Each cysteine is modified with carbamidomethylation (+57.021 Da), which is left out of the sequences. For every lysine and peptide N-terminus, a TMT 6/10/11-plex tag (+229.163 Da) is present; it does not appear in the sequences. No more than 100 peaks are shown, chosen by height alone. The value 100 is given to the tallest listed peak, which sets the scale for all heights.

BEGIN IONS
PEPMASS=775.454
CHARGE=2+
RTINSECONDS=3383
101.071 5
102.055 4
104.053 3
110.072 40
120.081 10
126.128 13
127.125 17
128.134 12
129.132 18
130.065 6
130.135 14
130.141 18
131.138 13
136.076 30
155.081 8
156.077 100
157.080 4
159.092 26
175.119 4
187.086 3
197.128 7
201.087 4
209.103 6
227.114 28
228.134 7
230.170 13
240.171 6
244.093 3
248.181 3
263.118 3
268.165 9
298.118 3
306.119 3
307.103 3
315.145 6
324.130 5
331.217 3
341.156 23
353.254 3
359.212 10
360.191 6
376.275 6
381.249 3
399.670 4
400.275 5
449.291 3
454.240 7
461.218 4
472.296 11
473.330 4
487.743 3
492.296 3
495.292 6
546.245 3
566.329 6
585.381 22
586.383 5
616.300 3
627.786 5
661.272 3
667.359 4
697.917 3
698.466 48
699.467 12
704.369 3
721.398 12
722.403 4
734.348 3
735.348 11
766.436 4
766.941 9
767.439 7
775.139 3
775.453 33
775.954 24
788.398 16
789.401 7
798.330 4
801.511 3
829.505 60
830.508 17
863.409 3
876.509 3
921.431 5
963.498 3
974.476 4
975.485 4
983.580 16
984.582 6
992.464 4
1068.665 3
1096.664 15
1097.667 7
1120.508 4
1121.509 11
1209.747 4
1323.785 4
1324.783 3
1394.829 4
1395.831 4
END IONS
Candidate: ELLLMPGLINAH - confident, 99%
Mods: only the fixed ones
Formula: C68[13C]4H121N16[15N]O18S
Monoisotopic mass: 1548.8901 Da
Share of listed intensity explained: 72%
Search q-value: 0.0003
From protein: 5-methylthioadenosine/S-adenosylhomocysteine deaminase (mtaD, A0ABX6NE26)
Protein positions: 60-71
Observed mass: 1548.893 Da
Matched peaks: 102.055 -> immonium E, 104.053 -> immonium M, 110.072 -> immonium H, 126.128 -> tag reporter, 127.125 -> tag reporter, 128.134 -> tag reporter, 129.132 -> tag reporter, 130.135 -> tag reporter, 130.141 -> tag reporter, 131.138 -> tag reporter, 155.081 -> internal PG, 156.077 -> y1, 157.080 -> y1 isotope, 209.103 -> y2-H2O, 227.114 -> y2, 228.134 -> internal IN, 230.170 -> intact tag, 268.165 -> internal PGL, 324.130 -> y3-NH3, 331.217 -> a1, 341.156 -> y3, 359.212 -> b1, 381.249 -> internal PGLI, 454.240 -> y4, 472.296 -> b2, 495.292 -> internal PGLIN, 566.329 -> internal PGLINA, 585.381 -> b3, 586.383 -> b3 isotope, 698.466 -> b4, 699.467 -> b4 isotope, 704.369 -> y7-NH3, 721.398 -> y7, 722.403 -> y7 isotope, 766.941 -> parent-NH3^2, 767.439 -> parent-NH3^2 isotope, 775.453 -> parent^2, 775.954 -> parent^2 isotope, 801.511 -> a5, 829.505 -> b5, 830.508 -> b5 isotope, 983.580 -> b7, 984.582 -> b7 isotope, 1068.665 -> a8, 1096.664 -> b8, 1097.667 -> b8 isotope, 1209.747 -> b9, 1323.785 -> b10, 1324.783 -> b10 isotope, 1394.829 -> b11, 1395.831 -> b11 isotope

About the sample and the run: Sample organism: Oceanidesulfovibrio marinus. Conditions of this sample: run type: fraction series; strain: CS1; material: cells. Protein digestion was performed with trypsin. MS2 spectra: HCD, acquired on Q Exactive Plus.